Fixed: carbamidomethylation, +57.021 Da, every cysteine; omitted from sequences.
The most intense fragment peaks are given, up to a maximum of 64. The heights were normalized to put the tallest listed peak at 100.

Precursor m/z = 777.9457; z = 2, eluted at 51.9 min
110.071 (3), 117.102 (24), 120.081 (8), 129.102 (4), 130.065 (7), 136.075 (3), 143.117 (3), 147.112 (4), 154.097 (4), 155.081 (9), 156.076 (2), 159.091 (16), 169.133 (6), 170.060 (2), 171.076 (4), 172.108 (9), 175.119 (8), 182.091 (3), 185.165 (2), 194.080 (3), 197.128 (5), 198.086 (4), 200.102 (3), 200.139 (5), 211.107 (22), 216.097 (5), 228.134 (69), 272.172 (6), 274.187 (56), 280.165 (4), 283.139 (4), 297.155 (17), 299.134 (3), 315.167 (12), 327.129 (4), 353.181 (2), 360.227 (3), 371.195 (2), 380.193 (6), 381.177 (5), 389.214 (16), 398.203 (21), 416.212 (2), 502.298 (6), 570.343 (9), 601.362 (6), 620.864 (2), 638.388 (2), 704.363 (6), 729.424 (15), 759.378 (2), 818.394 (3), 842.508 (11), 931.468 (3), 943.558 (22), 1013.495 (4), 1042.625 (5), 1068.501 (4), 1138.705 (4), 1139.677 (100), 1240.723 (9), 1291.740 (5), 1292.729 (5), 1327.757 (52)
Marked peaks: 175.119: y1; 274.187: y2; 389.214: y3; 502.298: y4; 601.362: y5; 729.424: y6; 842.508: y7; 943.558: y8; 1042.625: y9; 1139.677: y10; 570.343: y10++; 1240.723: y11; 620.864: y11++; 1327.757: y12; 228.134: b2; 315.167: b3; 416.212: b4; 211.107: b2-NH3; 297.155: b3-H2O; 398.203: b4-H2O; 200.139: a2; 169.133: PV-CO internal; 197.128: PV internal; 198.086: QS-H2O internal; 216.097: QS internal; 638.388: PVTIQV internal
Assignment: VQSTPVTIQVIN(deam)VR (very strong)
Calculated mass: 1553.8777 Da
Mass error: -0.6 ppm
Intensity explained: 72%
Protein's organism: Homo sapiens
Order not fixed by the main ion series: V1-Q2

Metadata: Taxonomy: Homo sapiens. The sample: material: serum antibodies; extract: desmoglein affinity-purified (bound) fraction; method: LC-MS/MS, Q Exactive Plus. Enzyme: trypsin. MS/MS fragmentation: HCD.